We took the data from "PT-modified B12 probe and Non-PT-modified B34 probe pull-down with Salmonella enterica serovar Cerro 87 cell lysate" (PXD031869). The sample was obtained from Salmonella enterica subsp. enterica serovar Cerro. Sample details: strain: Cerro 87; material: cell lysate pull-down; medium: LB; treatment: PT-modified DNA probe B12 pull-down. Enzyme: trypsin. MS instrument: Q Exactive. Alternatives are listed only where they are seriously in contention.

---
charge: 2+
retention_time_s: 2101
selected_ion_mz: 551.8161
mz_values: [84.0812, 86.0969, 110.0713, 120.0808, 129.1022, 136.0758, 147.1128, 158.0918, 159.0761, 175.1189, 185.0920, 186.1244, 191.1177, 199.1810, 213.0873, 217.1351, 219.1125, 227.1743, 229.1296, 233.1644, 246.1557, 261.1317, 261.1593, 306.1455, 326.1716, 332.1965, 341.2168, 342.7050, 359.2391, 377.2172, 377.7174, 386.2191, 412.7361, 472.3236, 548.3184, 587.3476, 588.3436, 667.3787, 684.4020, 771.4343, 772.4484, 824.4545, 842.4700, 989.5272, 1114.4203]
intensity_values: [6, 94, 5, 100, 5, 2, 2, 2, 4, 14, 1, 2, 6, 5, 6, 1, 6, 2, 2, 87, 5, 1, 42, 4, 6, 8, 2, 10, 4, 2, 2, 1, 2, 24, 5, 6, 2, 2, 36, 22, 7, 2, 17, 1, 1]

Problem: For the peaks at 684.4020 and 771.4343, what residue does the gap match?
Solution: Peak-to-peak difference 87.0323; matches serine (S), residue mass 87.0320.

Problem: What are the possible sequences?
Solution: LFASPDLIAR
Est. probability: 99%

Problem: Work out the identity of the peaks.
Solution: 175.1189 [y1], 246.1557 [y2], 359.2391 [y3], 472.3236 [y4], 587.3476 [y5], 684.4020 [y6], 342.7050 [y6^2], 771.4343 [y7], 386.2191 [y7^2], 842.4700 [y8], 261.1593 [b2], 332.1965 [b3], 158.0918 [y1-NH3], 229.1296 [y2-NH3], 667.3787 [y6-NH3], 377.2172 [y7-H2O^2], 824.4545 [y8-H2O], 412.7361 [y8-H2O^2], 233.1644 [a2], 159.0761 [AS internal], 185.0920 [SP internal], 191.1177 [FA-CO internal], 199.1810 [LI-CO internal], 213.0873 [PD internal], 219.1125 [FA internal], 227.1743 [LI internal], 306.1455 [FAS internal], 326.1716 [PDL internal], 86.0969 [immonium L/I], 120.0808 [immonium F]

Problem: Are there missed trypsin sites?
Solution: No.

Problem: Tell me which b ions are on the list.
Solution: b2 and b3.